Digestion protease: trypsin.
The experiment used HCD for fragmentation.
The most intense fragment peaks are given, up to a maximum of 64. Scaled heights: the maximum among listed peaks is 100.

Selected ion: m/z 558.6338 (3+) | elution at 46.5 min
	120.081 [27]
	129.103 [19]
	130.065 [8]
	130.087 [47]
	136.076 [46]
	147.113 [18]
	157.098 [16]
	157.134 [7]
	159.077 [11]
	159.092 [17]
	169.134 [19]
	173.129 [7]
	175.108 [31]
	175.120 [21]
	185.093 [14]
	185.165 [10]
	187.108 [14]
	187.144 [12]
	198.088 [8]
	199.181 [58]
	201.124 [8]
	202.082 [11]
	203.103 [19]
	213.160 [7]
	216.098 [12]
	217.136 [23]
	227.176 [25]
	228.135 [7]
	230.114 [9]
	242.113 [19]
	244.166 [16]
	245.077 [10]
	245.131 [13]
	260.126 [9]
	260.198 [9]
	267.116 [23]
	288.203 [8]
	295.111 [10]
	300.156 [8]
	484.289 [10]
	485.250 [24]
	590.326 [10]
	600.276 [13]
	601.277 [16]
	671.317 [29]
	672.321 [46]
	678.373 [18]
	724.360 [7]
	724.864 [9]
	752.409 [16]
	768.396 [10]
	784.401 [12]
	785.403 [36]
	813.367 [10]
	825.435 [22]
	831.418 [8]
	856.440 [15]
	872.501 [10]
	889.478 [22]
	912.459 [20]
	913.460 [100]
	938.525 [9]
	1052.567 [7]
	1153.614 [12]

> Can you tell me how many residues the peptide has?
14 amino acid residues.

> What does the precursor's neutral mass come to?
1672.880 Da, i.e. (m/z − 1.00728) × 3.

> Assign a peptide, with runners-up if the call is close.
ILMYTNLFGHSHIK
Est. probability: 0.99

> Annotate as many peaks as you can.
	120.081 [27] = imm. F
	129.103 [19] = y1-18
	130.065 [8] = none
	130.087 [47] = y1-17
	136.076 [46] = imm. Y
	147.113 [18] = y1
	157.098 [16] = none
	157.134 [7] = none
	159.077 [11] = none
	159.092 [17] = none
	169.134 [19] = none
	173.129 [7] = none
	175.108 [31] = none
	175.120 [21] = none
	185.093 [14] = none
	185.165 [10] = none
	187.108 [14] = none
	187.144 [12] = none
	198.088 [8] = none
	199.181 [58] = a2
	201.124 [8] = none
	202.082 [11] = none
	203.103 [19] = none
	213.160 [7] = none
	216.098 [12] = none
	217.136 [23] = none
	227.176 [25] = b2
	228.135 [7] = none
	230.114 [9] = none
	242.113 [19] = none
	244.166 [16] = none
	245.077 [10] = none
	245.131 [13] = none
	260.126 [9] = none
	260.198 [9] = y2
	267.116 [23] = none
	288.203 [8] = none
	295.111 [10] = none
	300.156 [8] = none
	484.289 [10] = y4
	485.250 [24] = none
	590.326 [10] = none
	600.276 [13] = none
	601.277 [16] = none
	671.317 [29] = none
	672.321 [46] = none
	678.373 [18] = y6
	724.360 [7] = y12(2+)
	724.864 [9] = y12(2+) 13C
	752.409 [16] = none
	768.396 [10] = none
	784.401 [12] = none
	785.403 [36] = none
	813.367 [10] = none
	825.435 [22] = y7
	831.418 [8] = none
	856.440 [15] = none
	872.501 [10] = none
	889.478 [22] = none
	912.459 [20] = none
	913.460 [100] = none
	938.525 [9] = y8
	1052.567 [7] = y9
	1153.614 [12] = y10
Looks chimeric with: TTGALADYFR, charge 2, m/z 557.78; its peaks: 175.120 = y1 | 203.103 = b2 | 260.126 = b3 | 485.250 = y3 | 600.276 = y4 | 671.317 = y5 | 784.401 = y6 | 912.459 = y8